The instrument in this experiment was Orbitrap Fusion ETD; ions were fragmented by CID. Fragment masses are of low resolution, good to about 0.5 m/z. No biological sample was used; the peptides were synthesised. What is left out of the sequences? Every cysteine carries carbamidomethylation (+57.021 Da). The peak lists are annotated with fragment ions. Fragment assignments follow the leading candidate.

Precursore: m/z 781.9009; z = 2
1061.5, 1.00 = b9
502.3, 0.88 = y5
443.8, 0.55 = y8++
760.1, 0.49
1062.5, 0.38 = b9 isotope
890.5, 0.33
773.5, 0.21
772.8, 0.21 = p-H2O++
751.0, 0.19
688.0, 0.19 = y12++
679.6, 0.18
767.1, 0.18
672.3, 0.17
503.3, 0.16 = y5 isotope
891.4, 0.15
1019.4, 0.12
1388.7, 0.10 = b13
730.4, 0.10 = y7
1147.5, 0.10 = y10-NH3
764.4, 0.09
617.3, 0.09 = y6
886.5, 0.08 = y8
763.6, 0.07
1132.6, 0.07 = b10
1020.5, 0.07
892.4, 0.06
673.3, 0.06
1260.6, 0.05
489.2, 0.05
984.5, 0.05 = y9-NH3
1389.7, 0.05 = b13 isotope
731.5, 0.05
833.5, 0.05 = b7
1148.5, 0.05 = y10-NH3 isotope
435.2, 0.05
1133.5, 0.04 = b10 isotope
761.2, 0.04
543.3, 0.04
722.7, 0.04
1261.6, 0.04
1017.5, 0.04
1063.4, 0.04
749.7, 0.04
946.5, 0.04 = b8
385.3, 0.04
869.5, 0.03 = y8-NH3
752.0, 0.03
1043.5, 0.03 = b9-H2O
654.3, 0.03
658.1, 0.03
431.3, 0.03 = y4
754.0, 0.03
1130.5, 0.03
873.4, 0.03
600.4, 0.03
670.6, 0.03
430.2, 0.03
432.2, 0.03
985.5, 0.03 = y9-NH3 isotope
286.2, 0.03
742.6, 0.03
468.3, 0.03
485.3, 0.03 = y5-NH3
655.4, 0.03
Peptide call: TSPLYDRLDAQGAR 99%
Elemental formula: C66H107N21O23
Cleavages seen: 7 of 13
Neutral mass: 1561.787 Da
Order not shown by the fragments: T1-S2, P3-D6, Q11-A13